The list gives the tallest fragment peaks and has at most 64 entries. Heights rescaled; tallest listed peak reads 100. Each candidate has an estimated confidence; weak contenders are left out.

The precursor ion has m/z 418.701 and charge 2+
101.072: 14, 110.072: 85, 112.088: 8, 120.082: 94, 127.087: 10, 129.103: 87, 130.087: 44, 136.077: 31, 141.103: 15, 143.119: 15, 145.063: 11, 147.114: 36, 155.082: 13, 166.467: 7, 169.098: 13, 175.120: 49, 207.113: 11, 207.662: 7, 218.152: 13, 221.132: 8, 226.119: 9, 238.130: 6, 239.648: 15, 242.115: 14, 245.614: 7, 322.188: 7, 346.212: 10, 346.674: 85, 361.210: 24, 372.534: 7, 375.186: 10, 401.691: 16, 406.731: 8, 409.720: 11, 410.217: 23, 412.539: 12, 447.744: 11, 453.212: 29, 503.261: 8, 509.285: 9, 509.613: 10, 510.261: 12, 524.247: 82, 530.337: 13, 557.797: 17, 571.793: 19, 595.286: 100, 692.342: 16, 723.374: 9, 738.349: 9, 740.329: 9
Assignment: SGPAAYDR, probability 99%
Modified residues: none
Chemical formula: C35H53N11O13
Theoretical neutral mass: 835.3824 Da
Share of listed intensity explained: 37%
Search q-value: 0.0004
Protein match: Succinate dehydrogenase cytochrome b558 subunit (DEACI_2529, A0A8S0W8J4)
Stretches of unproven order: Y6-D7
Interpreted peaks: {"595.286": "y_5", "346.674": "y_6²⁺", "524.247": "y_4", "175.120": "y_1", "136.077": "imm Y", "453.212": "y_3", "692.342": "y_6", "242.115": "b_3", "145.063": "b_2", "375.186": "y_7²⁺", "226.119": "int GPA", "112.088": "imm R-NH3"}

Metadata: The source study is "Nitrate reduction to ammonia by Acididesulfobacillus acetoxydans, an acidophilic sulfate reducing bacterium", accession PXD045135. The specimen is from Acididesulfobacillus acetoxydans. Sample conditions: strain: DSM 29876; material: cells; medium: anoxic basal medium with glycerol and yeast extract; time: mid-exponential phase; treatment: sulfate as electron acceptor (20 mM sulfate). Cleavage enzyme: trypsin. Peptides were fragmented with HCD and the spectra were recorded on Orbitrap Exploris 480.